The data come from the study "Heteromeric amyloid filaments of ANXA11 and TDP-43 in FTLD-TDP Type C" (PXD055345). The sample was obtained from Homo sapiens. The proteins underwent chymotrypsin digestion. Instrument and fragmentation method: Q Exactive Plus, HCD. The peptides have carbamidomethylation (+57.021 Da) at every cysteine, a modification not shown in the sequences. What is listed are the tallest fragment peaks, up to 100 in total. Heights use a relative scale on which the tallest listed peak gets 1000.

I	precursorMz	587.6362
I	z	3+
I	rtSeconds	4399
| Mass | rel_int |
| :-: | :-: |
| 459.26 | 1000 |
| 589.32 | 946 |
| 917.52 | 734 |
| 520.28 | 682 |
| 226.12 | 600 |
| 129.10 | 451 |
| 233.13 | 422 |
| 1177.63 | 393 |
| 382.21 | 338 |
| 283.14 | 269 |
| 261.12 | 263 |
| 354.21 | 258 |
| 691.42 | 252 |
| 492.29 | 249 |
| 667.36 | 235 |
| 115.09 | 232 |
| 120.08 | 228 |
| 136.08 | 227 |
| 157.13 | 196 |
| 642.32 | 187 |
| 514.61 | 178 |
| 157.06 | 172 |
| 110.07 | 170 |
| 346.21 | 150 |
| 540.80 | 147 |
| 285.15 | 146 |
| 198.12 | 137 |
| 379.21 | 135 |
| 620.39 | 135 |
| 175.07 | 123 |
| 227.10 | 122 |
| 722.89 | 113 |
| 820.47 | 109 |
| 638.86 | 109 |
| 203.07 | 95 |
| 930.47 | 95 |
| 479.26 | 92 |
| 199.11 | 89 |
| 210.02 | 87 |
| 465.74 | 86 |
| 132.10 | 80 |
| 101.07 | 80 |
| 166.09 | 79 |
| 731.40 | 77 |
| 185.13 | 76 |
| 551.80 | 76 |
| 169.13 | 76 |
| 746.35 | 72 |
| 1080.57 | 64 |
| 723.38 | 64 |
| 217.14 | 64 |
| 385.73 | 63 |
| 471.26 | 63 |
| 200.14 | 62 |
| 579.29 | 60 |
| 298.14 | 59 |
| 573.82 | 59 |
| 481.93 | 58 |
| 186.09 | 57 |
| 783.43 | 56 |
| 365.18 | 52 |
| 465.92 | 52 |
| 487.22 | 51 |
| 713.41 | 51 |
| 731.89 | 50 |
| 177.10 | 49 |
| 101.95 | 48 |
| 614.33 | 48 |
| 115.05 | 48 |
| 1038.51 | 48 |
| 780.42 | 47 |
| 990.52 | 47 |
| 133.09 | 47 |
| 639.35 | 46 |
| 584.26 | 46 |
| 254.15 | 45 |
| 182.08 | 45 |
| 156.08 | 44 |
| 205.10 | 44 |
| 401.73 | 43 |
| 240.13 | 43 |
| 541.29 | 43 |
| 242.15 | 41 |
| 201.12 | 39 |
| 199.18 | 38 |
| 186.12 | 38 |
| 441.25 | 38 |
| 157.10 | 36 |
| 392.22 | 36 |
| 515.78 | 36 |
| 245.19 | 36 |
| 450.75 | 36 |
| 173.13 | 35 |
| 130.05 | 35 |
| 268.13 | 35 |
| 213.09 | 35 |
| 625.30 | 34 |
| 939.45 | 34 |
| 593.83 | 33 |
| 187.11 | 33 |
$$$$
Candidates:
1. SDPQGVPYPEAKIGRF (prob. 99%)
Chemical formula: C80H121N21O24
Theoretical neutral mass: 1759.8893 Da
Precursor mass error: -1.5 ppm
Matched intensity: 72%
Bonds covered: 13 of 15
Source protein: Heat shock protein 105 kDa (HSPH1, Q92598)
Residues: 447-462
Observed mass: 1759.887 Da
Order taken from the database: S1-D2, G14-R15
Peak labels:
imm. Q	101.07
imm. F	120.08
internal GV-CO	129.10
imm. Y	136.08
internal GV	157.10
y1	166.09
a2	175.07
internal QG	186.09
internal PQ-CO	198.12
internal PE-CO	199.11
internal AK	200.14
b2	203.07
internal DP	213.09
internal PQ	226.12
internal PE	227.10
internal PY-CO	233.13
internal GVP	254.15
internal PY	261.12
internal PQG	283.14
internal QGV	285.15
internal PEA	298.14
y6^2	346.21
y3	379.21
internal PQGV	382.21
y7-H2O^2	401.73
y8-NH3^2	450.75
y8^2	459.26
internal PQGVP	479.26
internal PYPE	487.22
y4	492.29
y14^3	520.28
y9^2	540.80
b6	584.26
y10^2	589.32
y5	620.39
y11^2	638.86
internal PQGVPY	642.32
y12^2	667.36
y6	691.42
y13-NH3^2	722.89
y13^2	731.40
y7	820.47
y8	917.52
y10	1177.63